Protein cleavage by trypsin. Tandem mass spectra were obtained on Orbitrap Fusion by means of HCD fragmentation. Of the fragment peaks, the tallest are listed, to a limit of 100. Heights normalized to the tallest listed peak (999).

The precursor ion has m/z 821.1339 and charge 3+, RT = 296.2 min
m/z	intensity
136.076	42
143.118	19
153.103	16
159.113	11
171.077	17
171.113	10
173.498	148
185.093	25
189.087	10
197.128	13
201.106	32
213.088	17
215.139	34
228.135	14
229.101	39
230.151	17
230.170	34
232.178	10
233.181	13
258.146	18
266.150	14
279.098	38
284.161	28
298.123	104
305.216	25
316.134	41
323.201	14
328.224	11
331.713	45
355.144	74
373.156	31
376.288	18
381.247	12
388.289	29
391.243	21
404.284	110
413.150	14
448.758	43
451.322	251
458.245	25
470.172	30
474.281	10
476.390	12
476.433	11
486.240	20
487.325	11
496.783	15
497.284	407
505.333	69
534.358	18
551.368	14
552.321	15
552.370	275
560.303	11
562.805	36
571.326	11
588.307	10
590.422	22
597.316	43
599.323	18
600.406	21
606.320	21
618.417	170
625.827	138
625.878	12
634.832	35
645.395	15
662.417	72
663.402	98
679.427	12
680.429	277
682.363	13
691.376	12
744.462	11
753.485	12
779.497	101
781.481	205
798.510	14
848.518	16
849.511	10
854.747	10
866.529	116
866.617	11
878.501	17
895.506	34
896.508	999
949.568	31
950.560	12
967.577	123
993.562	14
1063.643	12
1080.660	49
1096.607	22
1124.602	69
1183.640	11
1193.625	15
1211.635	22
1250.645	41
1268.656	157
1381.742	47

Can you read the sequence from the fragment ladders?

A precursor at m/z 821.1339 with charge 3+ means a neutral mass of 2460.380 Da.

y ladder (C-terminus first), start = water + proton (19.018):
y1 451.322: +432.304 = K(+304.21)
y2 552.370: +101.048 = T
y3 680.429: +128.059 = Q
y4 779.497: +99.068 = V
y5 866.529: +87.032 = S
y6 967.577: +101.048 = T
y7 1080.660: +113.083 = L/I
From the last y ion up to MH+: 1380.73 = an open gap

Stepping through the b ions from the N-terminus, beginning from a proton (1.007):
b1 404.284: +403.277 = V with the terminal +304.21
b2 505.333: +101.049 = T
b3 618.417: +113.084 = L/I
b4 781.481: +163.064 = Y
b5 896.508: +115.027 = D
b6 993.562: +97.054 = P
b7 1124.602: +131.040 = M
b8 1211.635: +87.033 = S
b9 1268.656: +57.021 = G
b10 1381.742: +113.086 = L/I

Matched to [TMTpro]-VTLYDPMSGILTSVQTK[TMTpro], 2460.379 Da calc. These steps cannot tell L from I.

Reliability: 99%
Fragment matches:
Y immonium 136.076
internal GI-CO 143.118
internal TS-H2O 171.077
internal GI 171.113
internal DP-CO 185.093
internal TS 189.087
internal TL-H2O 197.128
internal PM-CO 201.106
internal DP 213.088
internal TL 215.139
internal VQ 228.135
internal PM 229.101
internal SGI 258.146
internal YD 279.098
internal PMS-H2O 298.123
intact tag 305.216
internal PMS 316.134
internal ILT 328.224
y3-H2O++ 331.713
internal PMSG 373.156
a1 376.288
y4-H2O++ 381.247
b1 404.284
y1 451.322
internal PMSGI 486.240
b2-H2O 487.325
b2 505.333
y2-H2O 534.358
y2 552.370
a3 590.422
internal PMSGIL 599.323
b3-H2O 600.406
b3 618.417
y3-H2O 662.417
y3-NH3 663.402
y3 680.429
a4 753.485
y4 779.497
b4 781.481
y5-H2O 848.518
y5-NH3 849.511
y5 866.529
b5-H2O 878.501
b5 896.508
y6-H2O 949.568
y6-NH3 950.560
y6 967.577
b6 993.562
y7-NH3 1063.643
y7 1080.660
a7 1096.607
b7 1124.602
a8 1183.640
b8-H2O 1193.625
b8 1211.635
b9-H2O 1250.645
b9 1268.656
b10 1381.742